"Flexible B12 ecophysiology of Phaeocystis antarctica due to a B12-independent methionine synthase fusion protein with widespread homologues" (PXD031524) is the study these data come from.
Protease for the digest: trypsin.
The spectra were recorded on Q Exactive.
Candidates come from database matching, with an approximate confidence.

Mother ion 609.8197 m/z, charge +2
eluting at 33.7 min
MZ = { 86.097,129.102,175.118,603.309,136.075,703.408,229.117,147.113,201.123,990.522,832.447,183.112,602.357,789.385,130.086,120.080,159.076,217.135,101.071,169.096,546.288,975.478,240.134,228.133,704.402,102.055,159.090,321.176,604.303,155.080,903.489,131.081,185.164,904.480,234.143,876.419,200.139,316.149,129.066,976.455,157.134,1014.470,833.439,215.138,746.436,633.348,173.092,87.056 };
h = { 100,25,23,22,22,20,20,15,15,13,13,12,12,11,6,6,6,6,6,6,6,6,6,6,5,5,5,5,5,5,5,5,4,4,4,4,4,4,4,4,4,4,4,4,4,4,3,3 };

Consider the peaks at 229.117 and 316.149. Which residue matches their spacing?
The step is 87.032; serine (S) has residue mass 87.032 and matches it.

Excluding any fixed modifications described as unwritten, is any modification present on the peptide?
The answer is no.

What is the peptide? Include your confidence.
LDSAETGTGLVR - 0.99

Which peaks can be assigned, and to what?
86.097,immonium L/I
102.055,immonium E
131.081,SA-CO internal
159.076,SA internal
175.118,y1
201.123,a2
229.117,b2
316.149,b3
602.357,y6
703.408,y7
832.447,y8
903.489,y9
990.522,y10